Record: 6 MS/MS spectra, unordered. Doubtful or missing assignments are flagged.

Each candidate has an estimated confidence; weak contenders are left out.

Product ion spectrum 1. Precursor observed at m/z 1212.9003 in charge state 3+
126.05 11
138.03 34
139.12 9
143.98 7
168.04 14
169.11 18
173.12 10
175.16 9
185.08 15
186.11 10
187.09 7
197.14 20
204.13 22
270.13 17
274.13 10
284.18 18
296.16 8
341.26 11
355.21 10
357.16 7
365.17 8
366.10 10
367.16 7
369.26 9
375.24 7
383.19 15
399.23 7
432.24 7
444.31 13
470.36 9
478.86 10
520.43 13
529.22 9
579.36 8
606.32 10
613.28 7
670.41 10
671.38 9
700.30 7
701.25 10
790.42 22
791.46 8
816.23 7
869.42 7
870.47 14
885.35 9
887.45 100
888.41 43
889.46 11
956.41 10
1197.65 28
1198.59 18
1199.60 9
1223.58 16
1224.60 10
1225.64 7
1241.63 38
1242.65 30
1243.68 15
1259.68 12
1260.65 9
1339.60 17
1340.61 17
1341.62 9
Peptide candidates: unassigned
Precursor neutral mass: 3635.679 Da

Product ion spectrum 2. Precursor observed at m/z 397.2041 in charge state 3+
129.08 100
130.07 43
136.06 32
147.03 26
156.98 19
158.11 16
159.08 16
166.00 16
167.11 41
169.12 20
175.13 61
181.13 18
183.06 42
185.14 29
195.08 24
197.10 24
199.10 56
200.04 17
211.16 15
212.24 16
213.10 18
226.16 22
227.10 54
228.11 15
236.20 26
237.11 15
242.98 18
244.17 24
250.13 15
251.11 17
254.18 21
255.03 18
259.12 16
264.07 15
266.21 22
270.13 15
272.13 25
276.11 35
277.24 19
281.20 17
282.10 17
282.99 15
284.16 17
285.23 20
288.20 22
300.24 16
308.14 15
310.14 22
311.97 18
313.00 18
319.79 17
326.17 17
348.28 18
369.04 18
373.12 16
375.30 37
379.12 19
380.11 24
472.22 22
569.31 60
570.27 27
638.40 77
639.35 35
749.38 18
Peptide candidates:
#1 KVPEPS(ph)PVTR [95%]
Chemical formula: C49H85N14O18P | Explained intensity: 10% | Precursor neutral mass: 1188.590 Da
Peak annotations:
mz,ion
175.13,y1+
211.16,b2-NH3+
276.11,y2+
375.30,y3+
472.22,y4+

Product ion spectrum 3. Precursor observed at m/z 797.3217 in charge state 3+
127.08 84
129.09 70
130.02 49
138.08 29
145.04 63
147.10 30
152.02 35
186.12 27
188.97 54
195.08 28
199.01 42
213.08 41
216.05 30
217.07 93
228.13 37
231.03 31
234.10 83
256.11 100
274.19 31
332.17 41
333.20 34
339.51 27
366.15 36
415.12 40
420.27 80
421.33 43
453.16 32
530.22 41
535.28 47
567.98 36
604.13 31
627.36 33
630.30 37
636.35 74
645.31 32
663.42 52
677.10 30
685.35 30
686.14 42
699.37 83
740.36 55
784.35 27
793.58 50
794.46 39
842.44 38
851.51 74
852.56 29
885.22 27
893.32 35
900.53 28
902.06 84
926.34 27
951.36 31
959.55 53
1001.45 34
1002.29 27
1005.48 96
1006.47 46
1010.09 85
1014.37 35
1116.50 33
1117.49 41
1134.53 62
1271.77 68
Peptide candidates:
#1 GSETDTDSEVHESAS(ph)DKDSVSK [80%]
#2 GSETDTDSEVHES(ph)ASDKDSVSK [20%]
Precursor neutral mass: 2388.943 Da
Peak annotations (first sequence):
mz,ion
127.08,b2-H2O+
129.09,y1-H2O+
145.04,b2+
147.10,y1+
216.05,y2-H2O+
234.10,y2+
256.11,b3-H2O+
274.19,b3+
333.20,y3+
420.27,y4+
535.28,y5+
663.42,y6+
685.35,y12++
900.53,y16++
951.36,y17++
1005.48,y10-H3PO4+
1006.47,y10-H3PO4+ iso1

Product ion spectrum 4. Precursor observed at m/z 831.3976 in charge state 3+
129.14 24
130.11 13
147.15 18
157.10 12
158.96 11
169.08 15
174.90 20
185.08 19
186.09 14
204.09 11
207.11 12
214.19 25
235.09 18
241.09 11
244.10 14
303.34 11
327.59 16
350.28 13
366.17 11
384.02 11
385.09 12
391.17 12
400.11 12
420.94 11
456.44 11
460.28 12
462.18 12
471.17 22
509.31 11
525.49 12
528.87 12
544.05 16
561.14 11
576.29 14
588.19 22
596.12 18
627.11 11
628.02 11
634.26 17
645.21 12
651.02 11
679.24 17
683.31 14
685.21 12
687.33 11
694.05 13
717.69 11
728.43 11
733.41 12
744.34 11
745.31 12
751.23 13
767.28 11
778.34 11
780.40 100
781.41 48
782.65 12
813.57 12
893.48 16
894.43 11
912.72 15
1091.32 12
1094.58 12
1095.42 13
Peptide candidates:
#1 VNPHKVS(ph)PASSVDSNIPSSQAYK [60%]
#2 VNPHKVSPASS(ph)VDSNIPSSQAYK [20%]
#3 VNPHKVSPAS(ph)SVDSNIPSSQAYK [15%]
Precursor neutral mass: 2491.171 Da
Peak annotations (first sequence):
mz,ion
129.14,y1-H2O+
147.15,y1+
214.19,b2+
509.31,y4+
544.05,b11-H3PO4++
576.29,b5+
651.02,b13-H3PO4++
683.31,y6+
744.34,b7-H3PO4+
780.40,y7+
781.41,y7+ iso1
893.48,y8+
894.43,y8+ iso1
1094.58,y10+

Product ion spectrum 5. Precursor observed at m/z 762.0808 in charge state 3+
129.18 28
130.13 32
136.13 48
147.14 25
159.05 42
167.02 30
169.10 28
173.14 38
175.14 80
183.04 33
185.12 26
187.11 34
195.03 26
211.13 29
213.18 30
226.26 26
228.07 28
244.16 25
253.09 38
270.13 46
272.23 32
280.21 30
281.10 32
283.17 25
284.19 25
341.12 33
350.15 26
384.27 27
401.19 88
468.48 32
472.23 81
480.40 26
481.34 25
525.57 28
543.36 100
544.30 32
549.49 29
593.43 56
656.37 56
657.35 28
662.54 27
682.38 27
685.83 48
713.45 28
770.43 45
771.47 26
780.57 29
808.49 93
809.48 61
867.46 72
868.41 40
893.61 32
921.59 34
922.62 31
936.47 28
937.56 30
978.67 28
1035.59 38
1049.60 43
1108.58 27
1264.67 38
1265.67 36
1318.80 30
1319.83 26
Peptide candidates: no reliable match
Precursor neutral mass: 2283.221 Da

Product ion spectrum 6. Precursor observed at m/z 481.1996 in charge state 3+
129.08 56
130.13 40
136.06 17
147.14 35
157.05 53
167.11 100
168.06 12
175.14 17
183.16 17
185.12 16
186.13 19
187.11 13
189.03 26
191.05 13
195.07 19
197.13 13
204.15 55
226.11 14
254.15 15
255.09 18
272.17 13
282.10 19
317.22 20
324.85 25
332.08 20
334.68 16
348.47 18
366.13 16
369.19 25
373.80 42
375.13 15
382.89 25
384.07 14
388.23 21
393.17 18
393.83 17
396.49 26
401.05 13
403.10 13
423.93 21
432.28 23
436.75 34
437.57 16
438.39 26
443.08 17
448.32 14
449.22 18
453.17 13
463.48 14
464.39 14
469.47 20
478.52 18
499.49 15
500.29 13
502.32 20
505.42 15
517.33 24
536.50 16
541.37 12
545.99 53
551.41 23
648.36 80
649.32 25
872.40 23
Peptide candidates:
#1 SS(ph)PSMSHMEALGK [65%]
#2 S(ph)SPSMSHMEALGK [25%]
#3 SSPS(ph)MSHMEALGK [5%]
Precursor neutral mass: 1440.577 Da
Peak annotations (first sequence):
mz,ion
129.08,y1-H2O+
147.14,y1+
157.05,b2-H3PO4+
186.13,y2-H2O+
204.15,y2+
254.15,b3-H3PO4+
255.09,b2+
317.22,y3+
324.85,y6++
388.23,y4+
393.17,y7++
436.75,y8++
502.32,y9++
517.33,y5+
545.99,y10++
648.36,y6+ or b12++
872.40,y8+

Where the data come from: The sample is from Mus musculus. Acquired on Orbitrap Fusion Lumos. Fragment masses are of low resolution, good to about 0.5 m/z.